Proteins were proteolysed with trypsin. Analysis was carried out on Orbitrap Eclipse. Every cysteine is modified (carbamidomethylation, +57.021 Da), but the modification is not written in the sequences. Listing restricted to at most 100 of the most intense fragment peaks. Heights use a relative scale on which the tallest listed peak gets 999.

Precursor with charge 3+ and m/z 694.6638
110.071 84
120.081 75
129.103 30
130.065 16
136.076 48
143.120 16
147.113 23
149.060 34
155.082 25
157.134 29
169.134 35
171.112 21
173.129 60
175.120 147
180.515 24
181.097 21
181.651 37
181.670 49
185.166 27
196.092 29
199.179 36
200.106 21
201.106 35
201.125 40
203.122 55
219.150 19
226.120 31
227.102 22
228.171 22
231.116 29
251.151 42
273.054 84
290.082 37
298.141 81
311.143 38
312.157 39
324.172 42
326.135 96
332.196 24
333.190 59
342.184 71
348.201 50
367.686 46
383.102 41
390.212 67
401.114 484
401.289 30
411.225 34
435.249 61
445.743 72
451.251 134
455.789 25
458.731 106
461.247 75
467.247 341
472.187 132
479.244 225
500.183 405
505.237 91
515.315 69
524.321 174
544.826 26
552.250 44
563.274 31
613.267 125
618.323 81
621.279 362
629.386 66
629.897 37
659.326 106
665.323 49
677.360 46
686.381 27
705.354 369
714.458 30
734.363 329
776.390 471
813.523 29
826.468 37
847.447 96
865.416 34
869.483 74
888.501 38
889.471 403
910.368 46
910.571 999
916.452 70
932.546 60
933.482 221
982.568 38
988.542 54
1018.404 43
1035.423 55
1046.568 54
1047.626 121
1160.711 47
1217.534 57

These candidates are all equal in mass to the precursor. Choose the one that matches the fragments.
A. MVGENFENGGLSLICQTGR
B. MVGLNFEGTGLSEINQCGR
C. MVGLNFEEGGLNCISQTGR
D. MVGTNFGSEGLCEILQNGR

A
Matched b and y ions by option: 11 for A, 2 for B, 4 for C and 2 for D.

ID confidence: firm
Annotated peaks: y1 +R = 175.120, y3 +TG = 333.190, y4 +Q = 461.247, y5 +C = 621.279, y5++ = 311.143, y6 +I = 734.363, y6++ = 367.686, y7 +L = 847.447, y14++ = 776.390, b2 +MV = 231.116, b10 = 1035.423, b10-NH3 = 1018.404, b12-H2O = 1217.534, a2 = 203.122, F immonium = 120.081